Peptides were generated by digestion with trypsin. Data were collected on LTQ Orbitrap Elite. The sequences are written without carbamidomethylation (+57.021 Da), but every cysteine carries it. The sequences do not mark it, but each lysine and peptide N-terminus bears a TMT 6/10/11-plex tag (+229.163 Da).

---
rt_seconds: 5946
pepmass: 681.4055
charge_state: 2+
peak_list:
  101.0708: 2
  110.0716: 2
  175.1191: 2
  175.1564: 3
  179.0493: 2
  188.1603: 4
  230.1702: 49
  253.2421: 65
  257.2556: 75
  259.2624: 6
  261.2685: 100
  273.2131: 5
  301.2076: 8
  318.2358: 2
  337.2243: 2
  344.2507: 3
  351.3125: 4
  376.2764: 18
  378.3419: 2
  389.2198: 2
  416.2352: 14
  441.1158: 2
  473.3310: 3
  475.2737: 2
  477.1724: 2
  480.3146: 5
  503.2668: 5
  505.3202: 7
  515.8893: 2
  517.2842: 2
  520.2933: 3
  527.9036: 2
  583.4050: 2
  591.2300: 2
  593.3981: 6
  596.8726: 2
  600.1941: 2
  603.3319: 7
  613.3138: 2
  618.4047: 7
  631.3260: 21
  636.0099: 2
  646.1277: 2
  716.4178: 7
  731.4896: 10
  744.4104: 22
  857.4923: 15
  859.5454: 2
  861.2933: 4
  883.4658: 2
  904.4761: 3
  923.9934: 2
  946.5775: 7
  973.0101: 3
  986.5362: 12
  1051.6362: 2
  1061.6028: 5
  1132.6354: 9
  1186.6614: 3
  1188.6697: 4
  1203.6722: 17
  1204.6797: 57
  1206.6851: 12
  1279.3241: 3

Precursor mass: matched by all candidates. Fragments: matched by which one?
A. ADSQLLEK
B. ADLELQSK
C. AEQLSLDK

A fits best. b and y ions with a match: 14 for A, 6 for B and 4 for C.

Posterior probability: 99%
Explained peaks: {"y1+ +K": 376.2764, "y2+ +E": 505.3202, "y3+ +L": 618.4047, "y4+ +L": 731.4896, "y5+ +Q": 859.5454, "y6+ +S": 946.5775, "y7+ +D": 1061.6028, "b1+ +A": 301.2076, "b2+ +D": 416.2352, "b3+ +S": 503.2668, "b4+ +Q": 631.3260, "b5+ +L": 744.4104, "b6+ +L": 857.4923, "b7+ +E": 986.5362, "b4-H2O+": 613.3138, "a1+": 273.2131, "a3+": 475.2737, "a4+": 603.3319, "a5+": 716.4178, "Imm-Q": 101.0708, "tag ion": 230.1702}